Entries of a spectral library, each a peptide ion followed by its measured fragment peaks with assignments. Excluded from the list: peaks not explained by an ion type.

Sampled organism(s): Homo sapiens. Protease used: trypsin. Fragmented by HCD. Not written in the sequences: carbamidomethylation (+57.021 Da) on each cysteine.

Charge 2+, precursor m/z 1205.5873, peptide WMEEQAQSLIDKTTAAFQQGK
129.102 50 y1-H2O
147.113 32 y1
159.092 47 imm(W)
204.134 55 y2
240.098 26 int(EQ-H2O)
241.082 32 int(EE-H2O)
258.109 27 int(EQ)
259.093 23 int(EE)
261.090 38 int(ME)
276.133 31 int(FQ)
290.132 78 a2
314.182 53 y3-H2O
315.167 68 y3-NH3
318.126 68 b2
329.146 20 int(EQA)
332.192 67 y3
347.172 21 int(AFQ)
369.139 46 int(EEQ-H2O)
387.151 41 int(EEQ)
390.132 42 int(MEE)
442.240 28 y4-H2O
443.223 71 y4-NH3
447.169 69 b3
458.189 22 int(EEQA)
460.250 42 y4
518.189 28 int(MEEQ)
576.211 66 b4
607.319 100 y5
678.358 96 y6
704.266 36 b5
749.394 45 y7
775.305 45 b6
850.440 38 y8
951.488 54 y9
1079.585 64 y10
1194.612 53 y11
1307.692 39 y12
1308.699 41 y12 13C
1420.784 24 y13
1507.812 48 y14
1508.817 49 y14 13C
1706.916 36 y16
Assignment confidence: near certain, 99%

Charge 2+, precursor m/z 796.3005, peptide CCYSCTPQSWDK
101.072 27 imm(Q)
129.102 100 y1-H2O
130.086 12 y1-NH3
133.043 64 a1
136.076 83 imm(Y)
147.113 48 y1
159.092 8 imm(W)
262.140 17 y2
293.072 13 a2
313.151 10 int(PQS)
321.068 98 b2
484.132 15 b3
535.251 45 y4
614.257 15 int(PQSWD)
760.362 95 y6
1021.449 28 y8
1108.476 46 y9
1271.531 16 y10
Assignment confidence: near certain, 99%